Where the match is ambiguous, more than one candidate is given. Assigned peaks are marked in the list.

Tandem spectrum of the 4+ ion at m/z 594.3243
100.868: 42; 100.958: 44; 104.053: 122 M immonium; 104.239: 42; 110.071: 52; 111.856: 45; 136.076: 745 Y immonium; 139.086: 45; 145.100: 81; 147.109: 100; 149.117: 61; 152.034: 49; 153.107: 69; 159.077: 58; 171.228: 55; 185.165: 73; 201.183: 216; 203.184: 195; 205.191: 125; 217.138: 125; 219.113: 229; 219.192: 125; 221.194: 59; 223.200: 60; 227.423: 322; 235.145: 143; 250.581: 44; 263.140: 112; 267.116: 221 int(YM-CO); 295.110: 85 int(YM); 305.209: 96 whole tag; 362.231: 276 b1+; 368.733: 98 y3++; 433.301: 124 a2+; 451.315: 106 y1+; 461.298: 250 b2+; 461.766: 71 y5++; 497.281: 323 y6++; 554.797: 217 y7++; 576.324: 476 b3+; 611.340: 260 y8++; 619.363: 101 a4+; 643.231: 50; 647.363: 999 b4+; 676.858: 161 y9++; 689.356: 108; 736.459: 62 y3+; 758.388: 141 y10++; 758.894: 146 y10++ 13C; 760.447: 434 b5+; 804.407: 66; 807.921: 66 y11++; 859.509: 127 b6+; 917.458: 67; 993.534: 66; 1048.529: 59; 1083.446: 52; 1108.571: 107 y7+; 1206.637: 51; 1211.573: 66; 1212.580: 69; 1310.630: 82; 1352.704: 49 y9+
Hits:
1) [iTRAQ8plex]-GVN[Deamidated]AIVYMIDAADREK[iTRAQ8plex] | 0.99
Monoisotopic mass: 2373.2824 Da
Precursor mass error: -6.0 ppm
Share of listed intensity explained: 64%
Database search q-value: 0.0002
Neutral mass: 2373.268 Da
Residues the ladder does not order: A12-D13, R14-E15

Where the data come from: Organism of origin: Capra hircus. Experimental condition: strain: Anhui white goat; material: ovary; itraq mix: prepubertal and pubertal ovaries. Digestion enzyme: trypsin. These spectra were measured on Q Exactive HF.